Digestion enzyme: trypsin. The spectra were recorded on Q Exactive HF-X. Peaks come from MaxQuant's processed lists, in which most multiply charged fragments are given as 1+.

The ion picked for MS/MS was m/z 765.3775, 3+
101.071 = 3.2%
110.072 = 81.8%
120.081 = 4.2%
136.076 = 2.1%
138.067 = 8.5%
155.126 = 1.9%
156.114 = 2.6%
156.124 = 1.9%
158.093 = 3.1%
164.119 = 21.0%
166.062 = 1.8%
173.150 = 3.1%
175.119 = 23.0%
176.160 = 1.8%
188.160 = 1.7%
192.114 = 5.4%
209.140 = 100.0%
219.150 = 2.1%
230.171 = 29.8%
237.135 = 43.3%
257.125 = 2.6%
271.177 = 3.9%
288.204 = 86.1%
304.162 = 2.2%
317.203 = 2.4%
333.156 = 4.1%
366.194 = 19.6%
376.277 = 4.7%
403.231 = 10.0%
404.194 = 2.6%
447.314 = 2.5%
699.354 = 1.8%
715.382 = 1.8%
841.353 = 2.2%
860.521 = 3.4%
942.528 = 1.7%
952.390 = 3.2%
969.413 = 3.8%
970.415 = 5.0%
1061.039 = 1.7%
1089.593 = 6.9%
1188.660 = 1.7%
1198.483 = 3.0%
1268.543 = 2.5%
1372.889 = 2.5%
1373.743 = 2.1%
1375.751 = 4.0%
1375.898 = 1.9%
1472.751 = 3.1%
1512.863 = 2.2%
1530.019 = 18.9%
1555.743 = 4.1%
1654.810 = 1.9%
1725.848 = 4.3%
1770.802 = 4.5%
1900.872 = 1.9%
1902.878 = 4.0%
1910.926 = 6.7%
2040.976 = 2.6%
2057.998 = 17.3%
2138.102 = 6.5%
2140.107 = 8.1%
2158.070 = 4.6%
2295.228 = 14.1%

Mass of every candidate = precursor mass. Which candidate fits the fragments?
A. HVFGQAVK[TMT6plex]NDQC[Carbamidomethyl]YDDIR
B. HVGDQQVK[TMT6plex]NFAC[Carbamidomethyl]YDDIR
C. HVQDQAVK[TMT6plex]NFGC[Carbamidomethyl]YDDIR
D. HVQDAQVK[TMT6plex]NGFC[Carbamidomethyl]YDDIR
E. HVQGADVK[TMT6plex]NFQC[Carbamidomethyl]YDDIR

Choice A, HVFGQAVK[TMT6plex]NDQC[Carbamidomethyl]YDDIR. b and y ion matches: 12 for A, 7 for B, 6 for C, 6 for D and 7 for E.

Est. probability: 0.99
Peaks accounted for: y1 at 175.119, y2 at 288.204, y3 at 403.231, y6 at 841.353, y7 at 969.413, y9 at 1198.483, y10 at 1555.743, y11 at 1654.810, y12 at 1725.848, y14 at 1910.926, y15 at 2057.998, b2 at 237.135, y1-NH3 at 158.093, y2-NH3 at 271.177, y7-NH3 at 952.390, y15-NH3 at 2040.976, b3-H2O at 366.194, a2 at 209.140, internal-GQA at 257.125, internal-FGQ at 333.156, internal-FGQA at 404.194, Q immonium at 101.071, H immonium at 110.072, F immonium at 120.081, Y immonium at 136.076, intact tag at 230.171